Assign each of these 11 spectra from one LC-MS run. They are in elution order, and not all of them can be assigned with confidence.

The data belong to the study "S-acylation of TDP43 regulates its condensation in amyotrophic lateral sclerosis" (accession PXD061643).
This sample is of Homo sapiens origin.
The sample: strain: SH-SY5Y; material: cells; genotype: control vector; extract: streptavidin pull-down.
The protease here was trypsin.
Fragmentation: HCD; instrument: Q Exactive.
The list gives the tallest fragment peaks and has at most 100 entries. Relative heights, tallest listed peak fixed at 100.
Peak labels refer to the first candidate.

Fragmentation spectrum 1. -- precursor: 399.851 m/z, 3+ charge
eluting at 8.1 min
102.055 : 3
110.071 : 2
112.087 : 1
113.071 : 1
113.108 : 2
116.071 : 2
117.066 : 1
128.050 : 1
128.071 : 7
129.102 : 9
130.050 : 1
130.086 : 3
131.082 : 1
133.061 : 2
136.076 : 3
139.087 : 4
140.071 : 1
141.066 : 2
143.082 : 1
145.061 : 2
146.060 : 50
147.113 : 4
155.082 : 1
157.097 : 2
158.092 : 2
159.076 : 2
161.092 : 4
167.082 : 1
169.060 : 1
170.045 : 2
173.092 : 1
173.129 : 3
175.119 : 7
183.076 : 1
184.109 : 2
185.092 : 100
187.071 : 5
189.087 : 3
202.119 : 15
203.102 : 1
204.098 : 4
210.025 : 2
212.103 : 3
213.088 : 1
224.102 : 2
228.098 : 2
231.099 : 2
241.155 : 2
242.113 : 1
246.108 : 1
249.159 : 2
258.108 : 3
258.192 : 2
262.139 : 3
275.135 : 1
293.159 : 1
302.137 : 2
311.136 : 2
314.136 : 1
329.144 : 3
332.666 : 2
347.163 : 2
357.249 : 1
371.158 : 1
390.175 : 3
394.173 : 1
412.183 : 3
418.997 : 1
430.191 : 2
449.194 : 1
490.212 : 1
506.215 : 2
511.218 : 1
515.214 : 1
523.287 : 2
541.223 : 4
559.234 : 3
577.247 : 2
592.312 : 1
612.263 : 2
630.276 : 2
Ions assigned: y2 = 204.098; b3 = 329.144; b5 = 515.214; b6 = 612.263; y2-NH3 = 187.071; b2-H2O = 183.076; b3-H2O = 311.136; a1 = 102.055; a2 = 173.092; parent-NH3³⁺ = 394.173
Candidate: EAQDAPGLDPQG
How sure: about even

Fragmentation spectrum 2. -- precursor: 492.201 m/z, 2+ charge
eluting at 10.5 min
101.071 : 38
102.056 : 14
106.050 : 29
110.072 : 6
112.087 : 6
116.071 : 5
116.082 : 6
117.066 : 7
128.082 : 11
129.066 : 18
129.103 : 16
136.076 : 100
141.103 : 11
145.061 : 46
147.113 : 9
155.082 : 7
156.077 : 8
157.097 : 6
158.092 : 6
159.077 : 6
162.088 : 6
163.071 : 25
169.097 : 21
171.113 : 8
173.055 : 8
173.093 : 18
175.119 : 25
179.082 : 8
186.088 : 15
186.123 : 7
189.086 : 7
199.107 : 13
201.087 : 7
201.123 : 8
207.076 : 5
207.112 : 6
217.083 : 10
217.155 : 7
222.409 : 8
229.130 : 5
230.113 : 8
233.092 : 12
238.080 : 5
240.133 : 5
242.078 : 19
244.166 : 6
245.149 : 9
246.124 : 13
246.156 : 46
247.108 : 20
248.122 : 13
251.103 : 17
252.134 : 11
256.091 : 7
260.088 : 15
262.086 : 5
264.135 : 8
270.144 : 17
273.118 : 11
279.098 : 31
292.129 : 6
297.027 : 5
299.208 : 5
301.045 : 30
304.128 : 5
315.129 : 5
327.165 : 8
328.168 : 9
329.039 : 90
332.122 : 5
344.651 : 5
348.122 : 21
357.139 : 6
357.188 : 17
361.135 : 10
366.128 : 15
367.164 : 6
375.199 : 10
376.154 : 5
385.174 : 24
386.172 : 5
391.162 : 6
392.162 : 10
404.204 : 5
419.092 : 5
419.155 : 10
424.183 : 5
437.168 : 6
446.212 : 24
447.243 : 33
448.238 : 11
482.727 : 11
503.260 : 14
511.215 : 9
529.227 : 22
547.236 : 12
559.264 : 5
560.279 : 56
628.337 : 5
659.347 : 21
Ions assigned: y1 = 106.050; y2 = 163.071; y6 = 547.236; b2 = 279.098; b3 = 366.128; b4 = 437.168; y2-H2O = 145.061; y3-H2O = 260.088; y4-H2O = 361.135; y6-H2O = 529.227; b3-H2O = 348.122; b4-H2O = 419.155; a2 = 251.103; internal APA = 240.133; internal PAT-H2O = 252.134; internal PAT = 270.144; internal SAPA = 327.165; internal PATD = 385.174; Imm-Y = 136.076
Candidate: YDSAPATDGS
How sure: almost certain

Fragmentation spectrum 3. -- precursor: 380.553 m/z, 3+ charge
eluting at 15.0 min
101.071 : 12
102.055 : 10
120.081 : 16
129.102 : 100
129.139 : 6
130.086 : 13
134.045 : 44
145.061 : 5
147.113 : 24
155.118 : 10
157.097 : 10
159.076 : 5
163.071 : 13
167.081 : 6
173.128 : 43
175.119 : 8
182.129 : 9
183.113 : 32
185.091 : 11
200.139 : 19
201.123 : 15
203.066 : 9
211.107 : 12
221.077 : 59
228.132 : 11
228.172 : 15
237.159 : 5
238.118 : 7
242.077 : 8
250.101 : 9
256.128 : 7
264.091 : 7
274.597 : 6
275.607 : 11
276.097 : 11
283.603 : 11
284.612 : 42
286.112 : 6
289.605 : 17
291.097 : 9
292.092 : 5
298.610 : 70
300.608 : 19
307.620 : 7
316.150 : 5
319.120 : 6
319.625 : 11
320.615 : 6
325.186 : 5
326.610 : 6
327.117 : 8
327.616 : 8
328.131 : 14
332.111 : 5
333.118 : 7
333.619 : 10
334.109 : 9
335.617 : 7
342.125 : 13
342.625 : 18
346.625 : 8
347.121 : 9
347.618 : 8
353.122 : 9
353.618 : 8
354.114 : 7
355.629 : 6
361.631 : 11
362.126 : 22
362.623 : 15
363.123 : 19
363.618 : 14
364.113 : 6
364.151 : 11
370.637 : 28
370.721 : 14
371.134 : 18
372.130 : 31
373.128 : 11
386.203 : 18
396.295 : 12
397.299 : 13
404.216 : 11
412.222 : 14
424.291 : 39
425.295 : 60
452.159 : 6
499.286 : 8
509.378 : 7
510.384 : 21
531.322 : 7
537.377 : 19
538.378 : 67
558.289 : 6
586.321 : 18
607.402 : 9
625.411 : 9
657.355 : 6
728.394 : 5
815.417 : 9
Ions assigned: y1 = 147.113; y4 = 386.203; y5 = 499.286; y6 = 586.321; y7 = 657.355; y8 = 728.394; y9 = 815.417; b2 = 228.172; y1-H2O = 129.102; y1-NH3 = 130.086; y2-H2O = 200.139; y2-NH3 = 201.123; y4-NH3²⁺ = 185.091
Candidate: VKPSAASID(-h2o)AAK
How sure: less likely

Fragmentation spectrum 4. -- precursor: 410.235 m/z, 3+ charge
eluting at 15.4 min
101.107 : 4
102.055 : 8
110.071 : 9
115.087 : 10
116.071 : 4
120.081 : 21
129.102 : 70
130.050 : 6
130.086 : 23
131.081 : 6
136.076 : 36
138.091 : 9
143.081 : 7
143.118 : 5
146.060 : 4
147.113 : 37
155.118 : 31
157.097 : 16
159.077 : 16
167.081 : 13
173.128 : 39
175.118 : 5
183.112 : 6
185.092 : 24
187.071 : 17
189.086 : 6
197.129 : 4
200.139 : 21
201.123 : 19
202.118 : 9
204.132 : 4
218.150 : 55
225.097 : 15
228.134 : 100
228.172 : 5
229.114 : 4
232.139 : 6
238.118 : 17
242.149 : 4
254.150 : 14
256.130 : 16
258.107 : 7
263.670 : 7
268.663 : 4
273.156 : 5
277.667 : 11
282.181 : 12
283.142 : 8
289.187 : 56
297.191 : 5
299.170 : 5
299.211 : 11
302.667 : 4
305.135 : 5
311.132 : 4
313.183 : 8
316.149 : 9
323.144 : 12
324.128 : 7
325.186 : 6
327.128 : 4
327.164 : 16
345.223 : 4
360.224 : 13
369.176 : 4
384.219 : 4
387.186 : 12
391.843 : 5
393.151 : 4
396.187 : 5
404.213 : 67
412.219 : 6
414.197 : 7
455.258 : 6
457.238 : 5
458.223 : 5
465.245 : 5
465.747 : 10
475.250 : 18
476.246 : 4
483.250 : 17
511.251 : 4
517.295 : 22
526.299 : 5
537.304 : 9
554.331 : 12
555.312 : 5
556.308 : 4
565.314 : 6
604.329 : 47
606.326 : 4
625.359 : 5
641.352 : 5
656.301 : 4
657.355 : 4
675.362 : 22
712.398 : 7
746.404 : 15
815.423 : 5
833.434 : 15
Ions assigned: y1 = 147.113; y2 = 218.150; y6 = 604.329; y6²⁺ = 302.667; b4 = 455.258; b5 = 526.299; b6 = 625.359; y1-H2O = 129.102; y1-NH3 = 130.086; y2-H2O = 200.139; y2-NH3 = 201.123; a3 = 299.211; Imm-K = 101.107; Imm-E = 102.055
Candidate: NVLQAVGESLAK
How sure: more likely than not

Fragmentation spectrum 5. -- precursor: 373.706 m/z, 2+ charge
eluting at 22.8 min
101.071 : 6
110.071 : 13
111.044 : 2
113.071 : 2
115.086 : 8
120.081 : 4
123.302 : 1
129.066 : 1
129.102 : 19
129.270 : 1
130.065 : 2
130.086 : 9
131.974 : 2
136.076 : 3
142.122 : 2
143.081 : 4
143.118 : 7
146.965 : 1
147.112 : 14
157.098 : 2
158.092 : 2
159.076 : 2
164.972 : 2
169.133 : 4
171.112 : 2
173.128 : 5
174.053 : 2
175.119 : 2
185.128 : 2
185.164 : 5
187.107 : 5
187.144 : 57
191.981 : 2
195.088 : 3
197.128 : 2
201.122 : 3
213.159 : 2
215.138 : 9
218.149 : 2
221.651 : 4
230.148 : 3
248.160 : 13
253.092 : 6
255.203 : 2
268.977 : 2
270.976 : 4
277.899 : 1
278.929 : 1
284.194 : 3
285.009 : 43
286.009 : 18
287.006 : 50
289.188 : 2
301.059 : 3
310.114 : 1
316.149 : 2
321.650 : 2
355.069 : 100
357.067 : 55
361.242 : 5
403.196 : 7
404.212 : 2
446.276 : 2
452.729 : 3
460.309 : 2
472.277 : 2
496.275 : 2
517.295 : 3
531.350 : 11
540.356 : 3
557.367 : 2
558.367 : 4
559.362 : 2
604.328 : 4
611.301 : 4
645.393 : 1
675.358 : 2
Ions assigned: y1 = 147.112; y2 = 218.149; y3 = 289.188; y4 = 404.212; y5 = 517.295; y6 = 604.328; y7 = 675.358; b2 = 143.081; y1-H2O = 129.102; y1-NH3 = 130.086; y2-NH3 = 201.122; a2 = 115.086
Candidate: AASIDAAK
How sure: highly likely

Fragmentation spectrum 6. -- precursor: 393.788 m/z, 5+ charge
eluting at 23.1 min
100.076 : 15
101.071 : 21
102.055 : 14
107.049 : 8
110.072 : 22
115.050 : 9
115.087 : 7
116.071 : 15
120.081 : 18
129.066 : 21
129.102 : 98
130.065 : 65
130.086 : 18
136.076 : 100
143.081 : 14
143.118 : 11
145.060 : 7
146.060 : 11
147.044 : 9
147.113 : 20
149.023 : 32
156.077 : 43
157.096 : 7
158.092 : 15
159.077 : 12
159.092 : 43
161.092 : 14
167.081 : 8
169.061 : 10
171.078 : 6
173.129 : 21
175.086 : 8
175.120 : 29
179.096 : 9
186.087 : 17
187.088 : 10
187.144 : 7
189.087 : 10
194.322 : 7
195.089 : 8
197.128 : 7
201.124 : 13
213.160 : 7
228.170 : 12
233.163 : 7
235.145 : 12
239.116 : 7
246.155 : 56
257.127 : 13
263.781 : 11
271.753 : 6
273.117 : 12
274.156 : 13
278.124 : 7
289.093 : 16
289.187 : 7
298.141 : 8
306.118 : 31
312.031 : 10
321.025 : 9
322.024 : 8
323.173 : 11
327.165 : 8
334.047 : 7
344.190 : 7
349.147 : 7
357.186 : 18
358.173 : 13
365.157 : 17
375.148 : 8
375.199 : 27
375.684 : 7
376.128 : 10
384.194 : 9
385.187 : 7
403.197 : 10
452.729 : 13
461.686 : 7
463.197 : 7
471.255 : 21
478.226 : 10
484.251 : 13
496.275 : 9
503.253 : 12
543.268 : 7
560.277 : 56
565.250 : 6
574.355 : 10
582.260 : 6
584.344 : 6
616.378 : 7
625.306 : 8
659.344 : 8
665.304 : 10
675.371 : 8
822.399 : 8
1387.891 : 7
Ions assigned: y1 = 175.120; y2 = 246.155; y3 = 375.199; y5 = 503.253; y6 = 560.277; y7 = 659.344; y8 = 822.399; b2 = 186.087; b6 = 582.260; y3-H2O = 357.186; y3-NH3 = 358.173; y3-H2O²⁺ = 179.096; y8-NH3²⁺ = 403.197; b2-NH3 = 169.061; b3-NH3 = 306.118; b5-H2O = 463.197; b7-H2O = 665.304; a2 = 158.092; internal SGQ = 273.117; internal GQY = 349.147; Imm-Q = 101.071; Imm-E = 102.055; Imm-H = 110.072; Imm-Y = 136.076; Imm-W = 159.092
Candidate: NAHSATTWSGQYVGGAEAR picked at isotope +2
How sure: almost certain

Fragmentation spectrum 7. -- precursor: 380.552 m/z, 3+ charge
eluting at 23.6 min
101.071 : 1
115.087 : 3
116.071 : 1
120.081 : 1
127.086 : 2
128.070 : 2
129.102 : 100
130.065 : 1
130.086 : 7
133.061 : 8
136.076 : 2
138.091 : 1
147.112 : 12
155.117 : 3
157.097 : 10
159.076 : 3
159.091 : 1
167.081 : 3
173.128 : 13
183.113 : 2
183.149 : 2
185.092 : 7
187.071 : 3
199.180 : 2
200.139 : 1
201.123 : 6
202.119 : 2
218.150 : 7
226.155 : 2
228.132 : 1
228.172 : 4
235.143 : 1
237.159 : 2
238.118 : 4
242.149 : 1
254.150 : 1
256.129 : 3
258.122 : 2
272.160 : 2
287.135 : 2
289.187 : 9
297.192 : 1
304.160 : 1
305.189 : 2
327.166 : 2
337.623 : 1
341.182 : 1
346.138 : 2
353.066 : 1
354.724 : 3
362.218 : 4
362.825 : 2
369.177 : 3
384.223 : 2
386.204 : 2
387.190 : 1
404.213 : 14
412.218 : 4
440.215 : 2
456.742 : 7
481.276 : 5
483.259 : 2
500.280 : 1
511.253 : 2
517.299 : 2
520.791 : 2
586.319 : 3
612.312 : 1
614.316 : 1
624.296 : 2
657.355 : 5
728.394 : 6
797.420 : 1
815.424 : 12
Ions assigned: y1 = 147.112; y2 = 218.150; y3 = 289.187; y4 = 404.213; y5 = 517.299; y6 = 586.319; y7 = 657.355; y8 = 728.394; y9 = 815.424; y10²⁺ = 456.742; y11²⁺ = 520.791; b2 = 228.172; b5²⁺ = 242.149; y1-H2O = 129.102; y1-NH3 = 130.086; y2-H2O = 200.139; y2-NH3 = 201.123; y3-NH3 = 272.160; y4-H2O = 386.204; y4-NH3 = 387.190; y9-H2O = 797.420; internal PSA-H2O = 238.118; internal AS(-h2o)I = 254.150; internal PSA = 256.129; internal PSAA = 327.166; internal AS(-h2o)ID = 369.177; internal KPSA = 384.223
Candidate: VKPSAAS(-h2o)IDAAK
How sure: highly likely

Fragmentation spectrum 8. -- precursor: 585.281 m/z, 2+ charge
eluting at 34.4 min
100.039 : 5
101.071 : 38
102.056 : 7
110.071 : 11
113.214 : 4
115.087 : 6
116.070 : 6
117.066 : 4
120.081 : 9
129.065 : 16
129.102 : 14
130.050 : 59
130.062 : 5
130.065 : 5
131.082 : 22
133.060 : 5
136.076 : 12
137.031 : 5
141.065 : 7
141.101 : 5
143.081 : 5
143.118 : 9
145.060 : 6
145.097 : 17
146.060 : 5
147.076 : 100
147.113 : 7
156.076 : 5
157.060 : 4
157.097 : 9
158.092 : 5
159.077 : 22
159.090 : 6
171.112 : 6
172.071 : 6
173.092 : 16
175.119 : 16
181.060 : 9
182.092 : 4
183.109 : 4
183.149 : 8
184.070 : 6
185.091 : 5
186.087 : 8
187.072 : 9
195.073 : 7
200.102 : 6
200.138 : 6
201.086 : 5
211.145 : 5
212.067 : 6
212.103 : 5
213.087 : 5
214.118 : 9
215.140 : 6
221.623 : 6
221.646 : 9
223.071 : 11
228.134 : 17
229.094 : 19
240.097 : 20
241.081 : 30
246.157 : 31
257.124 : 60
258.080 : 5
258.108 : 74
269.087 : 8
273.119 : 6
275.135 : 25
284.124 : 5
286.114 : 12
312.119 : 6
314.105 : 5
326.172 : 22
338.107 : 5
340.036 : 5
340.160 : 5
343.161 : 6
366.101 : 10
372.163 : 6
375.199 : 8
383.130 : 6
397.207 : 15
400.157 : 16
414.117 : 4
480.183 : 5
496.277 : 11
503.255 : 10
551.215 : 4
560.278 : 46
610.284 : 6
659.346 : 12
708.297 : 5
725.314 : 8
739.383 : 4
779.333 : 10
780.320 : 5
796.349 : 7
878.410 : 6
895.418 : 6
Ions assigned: y1 = 147.076; y2 = 275.135; y5 = 560.278; b2 = 229.094; b3 = 286.114; b4 = 400.157; b6 = 610.284; b7 = 725.314; b8 = 796.349; b9 = 895.418; y1-H2O = 129.065; y1-NH3 = 130.050; y2-H2O = 257.124; y2-NH3 = 258.108; b2-NH3 = 212.067; b3-NH3 = 269.087; b4-NH3 = 383.130; b5-NH3 = 480.183; b7-NH3 = 708.297; b8-NH3 = 779.333; b9-NH3 = 878.410; a4 = 372.163; internal PLD = 326.172; internal PLDA = 397.207; internal PLDAV = 496.277; Imm-Q = 101.071
Candidate: NNGNPLDAVQQ
How sure: almost certain

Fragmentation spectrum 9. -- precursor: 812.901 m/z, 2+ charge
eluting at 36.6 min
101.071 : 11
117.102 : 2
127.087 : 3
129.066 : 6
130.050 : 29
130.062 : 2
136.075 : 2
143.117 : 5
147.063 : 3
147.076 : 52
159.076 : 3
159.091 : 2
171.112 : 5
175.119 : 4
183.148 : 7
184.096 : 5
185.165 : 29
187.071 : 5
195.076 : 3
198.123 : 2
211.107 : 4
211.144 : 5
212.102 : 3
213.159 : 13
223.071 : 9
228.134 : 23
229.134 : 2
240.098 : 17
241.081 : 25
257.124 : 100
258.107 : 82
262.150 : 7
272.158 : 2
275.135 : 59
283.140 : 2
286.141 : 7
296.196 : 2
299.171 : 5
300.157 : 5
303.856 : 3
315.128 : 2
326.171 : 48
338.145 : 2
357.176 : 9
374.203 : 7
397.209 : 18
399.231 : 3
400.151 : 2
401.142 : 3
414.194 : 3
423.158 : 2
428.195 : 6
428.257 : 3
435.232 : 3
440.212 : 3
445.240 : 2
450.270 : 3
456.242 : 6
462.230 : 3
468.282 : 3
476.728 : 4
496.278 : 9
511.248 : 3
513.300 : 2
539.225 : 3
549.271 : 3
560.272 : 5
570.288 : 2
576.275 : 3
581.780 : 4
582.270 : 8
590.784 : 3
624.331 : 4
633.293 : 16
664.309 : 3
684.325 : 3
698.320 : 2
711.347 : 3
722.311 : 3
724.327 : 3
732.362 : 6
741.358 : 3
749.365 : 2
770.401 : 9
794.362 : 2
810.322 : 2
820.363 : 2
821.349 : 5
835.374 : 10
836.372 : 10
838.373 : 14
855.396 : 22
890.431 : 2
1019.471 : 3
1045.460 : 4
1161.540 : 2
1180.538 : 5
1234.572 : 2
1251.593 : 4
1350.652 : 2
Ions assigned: y1 = 147.076; y2 = 275.135; y3 = 374.203; y4 = 445.240; y5 = 560.272; y7 = 770.401; b2 = 300.157; b3 = 357.176; b4 = 456.242; b5 = 570.288; b6 = 684.325; b7 = 741.358; b8 = 855.396; b8²⁺ = 428.195; b9²⁺ = 476.728; b11²⁺ = 590.784; b12 = 1251.593; b13 = 1350.652; y1-H2O = 129.066; y1-NH3 = 130.050; y2-H2O = 257.124; y2-NH3 = 258.107; b7-NH3 = 724.327; b8-NH3 = 838.373; b11-H2O²⁺ = 581.780; b11-NH3²⁺ = 582.270; b12-NH3 = 1234.572; a2 = 272.158; internal AGV = 228.134; internal DAV = 286.141; internal AVQ = 299.171; internal PLD = 326.171; internal PLDA = 397.209; internal NPLD = 440.212; internal PLDAV = 496.278; internal PLDAVQ = 624.331; Imm-Q = 101.071
Candidate: K(succ)AGVNNGNPLDAVQQ
How sure: highly likely

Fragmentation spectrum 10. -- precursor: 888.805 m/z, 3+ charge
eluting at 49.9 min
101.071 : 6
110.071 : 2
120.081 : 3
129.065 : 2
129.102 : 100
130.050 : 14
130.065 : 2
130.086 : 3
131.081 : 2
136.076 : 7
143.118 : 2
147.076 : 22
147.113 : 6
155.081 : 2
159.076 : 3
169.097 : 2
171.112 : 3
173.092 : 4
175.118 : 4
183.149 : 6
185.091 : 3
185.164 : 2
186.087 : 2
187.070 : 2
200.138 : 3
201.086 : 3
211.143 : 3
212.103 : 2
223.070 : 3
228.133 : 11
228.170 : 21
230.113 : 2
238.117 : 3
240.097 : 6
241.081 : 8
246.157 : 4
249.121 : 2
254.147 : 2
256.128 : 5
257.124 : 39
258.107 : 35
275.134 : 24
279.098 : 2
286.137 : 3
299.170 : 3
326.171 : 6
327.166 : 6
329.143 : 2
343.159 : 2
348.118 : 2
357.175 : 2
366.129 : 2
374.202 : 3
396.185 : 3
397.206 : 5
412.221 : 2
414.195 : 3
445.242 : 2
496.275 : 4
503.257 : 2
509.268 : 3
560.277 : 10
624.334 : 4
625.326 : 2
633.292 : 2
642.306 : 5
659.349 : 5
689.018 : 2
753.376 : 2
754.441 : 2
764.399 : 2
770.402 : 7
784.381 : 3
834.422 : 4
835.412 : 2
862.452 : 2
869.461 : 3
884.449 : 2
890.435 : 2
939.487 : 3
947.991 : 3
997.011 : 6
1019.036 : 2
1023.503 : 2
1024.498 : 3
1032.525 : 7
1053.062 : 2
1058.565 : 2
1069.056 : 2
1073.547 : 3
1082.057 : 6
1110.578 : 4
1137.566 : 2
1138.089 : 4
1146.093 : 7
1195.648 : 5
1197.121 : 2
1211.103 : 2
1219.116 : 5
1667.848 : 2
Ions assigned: y1 = 147.076; y2 = 275.134; y3 = 374.202; y4 = 445.242; y5 = 560.277; y7 = 770.402; y8 = 884.449; y25²⁺ = 1219.116; b2 = 228.170; b8 = 754.441; b9 = 869.461; b20²⁺ = 947.991; b22²⁺ = 1053.062; b23²⁺ = 1110.578; b24²⁺ = 1146.093; b25²⁺ = 1195.648; y1-H2O = 129.065; y1-NH3 = 130.050; y2-H2O = 257.124; y2-NH3 = 258.107; y3-NH3 = 357.175; y7-NH3 = 753.376; b2-NH3 = 211.143; b7-NH3 = 624.334; b20-NH3²⁺ = 939.487; internal SAA-H2O = 212.103; internal AGV = 228.133; internal SAA = 230.113; internal PSA-H2O = 238.117; internal PSA = 256.128; internal DAV = 286.137; internal AVQ = 299.170; internal PLD = 326.171; internal PSAA = 327.166; internal VNN(deam) = 329.143; internal PLDA = 397.206; internal DAVQ = 414.195; internal PLDAV = 496.275; Imm-Q = 101.071
Candidate: VKPSAASIDAAKKAGVNN(deam)GNPLDAVQQ
How sure: more likely than not
Other candidates: VKPSAASIDAAKKAGVN(deam)NGNPLDAVQQ - less likely

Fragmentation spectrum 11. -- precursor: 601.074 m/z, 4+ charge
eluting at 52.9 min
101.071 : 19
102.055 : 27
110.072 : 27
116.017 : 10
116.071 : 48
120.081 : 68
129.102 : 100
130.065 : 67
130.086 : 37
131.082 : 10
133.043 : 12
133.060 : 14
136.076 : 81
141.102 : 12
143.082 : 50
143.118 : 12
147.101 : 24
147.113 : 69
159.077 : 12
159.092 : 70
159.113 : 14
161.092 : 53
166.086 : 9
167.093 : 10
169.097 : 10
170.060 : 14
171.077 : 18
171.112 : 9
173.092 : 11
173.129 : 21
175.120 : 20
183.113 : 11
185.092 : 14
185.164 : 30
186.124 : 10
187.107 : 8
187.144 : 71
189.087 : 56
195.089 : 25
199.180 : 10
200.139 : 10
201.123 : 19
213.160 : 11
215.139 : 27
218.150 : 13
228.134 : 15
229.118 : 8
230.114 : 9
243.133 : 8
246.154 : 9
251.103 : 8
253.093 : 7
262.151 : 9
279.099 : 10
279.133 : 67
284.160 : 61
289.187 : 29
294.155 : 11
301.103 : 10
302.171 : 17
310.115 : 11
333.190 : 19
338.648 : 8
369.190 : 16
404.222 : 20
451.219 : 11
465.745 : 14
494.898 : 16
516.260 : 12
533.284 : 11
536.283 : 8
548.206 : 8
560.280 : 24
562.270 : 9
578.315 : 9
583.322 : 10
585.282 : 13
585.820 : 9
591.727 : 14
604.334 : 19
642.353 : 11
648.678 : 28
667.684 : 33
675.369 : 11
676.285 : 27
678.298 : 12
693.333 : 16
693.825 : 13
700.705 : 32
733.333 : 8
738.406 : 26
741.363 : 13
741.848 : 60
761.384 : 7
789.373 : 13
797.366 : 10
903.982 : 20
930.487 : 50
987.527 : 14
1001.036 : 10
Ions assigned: y1 = 147.113; y2 = 218.150; y3 = 289.187; y6 = 604.334; y7 = 675.369; y10 = 930.487; y10²⁺ = 465.745; y17²⁺ = 903.982; y18³⁺ = 648.678; y19³⁺ = 667.684; y20³⁺ = 700.705; y21³⁺ = 738.406; b2 = 189.087; b3 = 302.171; y1-H2O = 129.102; y1-NH3 = 130.086; y2-H2O = 200.139; y2-NH3 = 201.123; y6-NH3²⁺ = 294.155; b2-H2O = 171.077; b3-H2O = 284.160; a2 = 161.092; internal SAA = 230.114; internal GHD = 310.115; Imm-H = 110.072; Imm-F = 120.081
Candidate: STLVGHDTFTK(cam)VKPSAASIDAAK
How sure: less likely
Other candidates: STLVGHDTFTKVK(cam)PSAASIDAAK - less likely; STLVGHD(cam)TFTKVKPSAASIDAAK - less likely; STLVGH(cam)DTFTKVKPSAASIDAAK - less likely